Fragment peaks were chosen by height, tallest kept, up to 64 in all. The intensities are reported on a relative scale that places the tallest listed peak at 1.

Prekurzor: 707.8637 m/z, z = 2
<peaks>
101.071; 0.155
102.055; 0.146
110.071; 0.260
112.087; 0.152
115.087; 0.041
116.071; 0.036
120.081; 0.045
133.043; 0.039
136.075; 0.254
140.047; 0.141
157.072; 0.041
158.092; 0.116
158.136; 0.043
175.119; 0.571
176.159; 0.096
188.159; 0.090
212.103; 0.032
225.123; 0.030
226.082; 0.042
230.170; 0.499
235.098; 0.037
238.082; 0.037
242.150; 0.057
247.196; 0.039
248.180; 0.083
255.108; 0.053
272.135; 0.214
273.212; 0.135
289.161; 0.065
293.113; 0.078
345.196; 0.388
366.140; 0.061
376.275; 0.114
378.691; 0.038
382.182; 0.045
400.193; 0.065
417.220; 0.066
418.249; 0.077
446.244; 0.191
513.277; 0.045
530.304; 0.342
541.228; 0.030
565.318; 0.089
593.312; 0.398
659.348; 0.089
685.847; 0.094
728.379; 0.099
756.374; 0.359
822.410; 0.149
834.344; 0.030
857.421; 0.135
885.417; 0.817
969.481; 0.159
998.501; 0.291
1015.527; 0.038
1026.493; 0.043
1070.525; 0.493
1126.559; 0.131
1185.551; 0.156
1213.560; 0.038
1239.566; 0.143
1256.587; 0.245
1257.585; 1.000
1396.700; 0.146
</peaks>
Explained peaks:
885.417	b5
175.119	y1
230.170	cleaved tag
1070.525	y8
593.312	b3
345.196	b1
756.374	b4
530.304	y4
998.501	b6
136.075	Imm-Y
272.135	y2-NH3
446.244	b2
969.481	y7
101.071	Imm-Q
112.087	Imm-R-NH3
822.410	y6
102.055	Imm-E
857.421	a5
1126.559	b7
158.092	y1-NH3
728.379	a4
659.348	y5
565.318	a3
293.113	internal YE
418.249	a2
417.220	y3
289.161	y2
400.193	y3-NH3
242.150	internal LQ
513.277	y4-NH3
120.081	Imm-F
541.228	internal TFYE
Best candidate: [+229.1629]-DTFYELQNR (almost certain)
Modified residues: a TMT 6/10/11-plex tag on the N-terminus; Formula: C60[13C]4H96N15[15N]O20; Share of listed intensity explained: 66%; Cleavages seen: 8 of 8; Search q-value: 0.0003; From protein: BRISC and BRCA1-A complex member 1 (NEMVEDRAFT_v1g245600, A7SJ60); Residues: 309-317

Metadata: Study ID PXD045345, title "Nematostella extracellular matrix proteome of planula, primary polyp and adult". The sample analysed here came from Nematostella vectensis. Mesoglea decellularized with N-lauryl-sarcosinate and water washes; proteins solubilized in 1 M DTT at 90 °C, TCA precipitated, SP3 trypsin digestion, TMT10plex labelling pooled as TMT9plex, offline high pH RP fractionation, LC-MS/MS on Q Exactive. Sample details: material: decellularized mesoglea (extracellular matrix). Protease used: trypsin. Instrument = Q Exactive.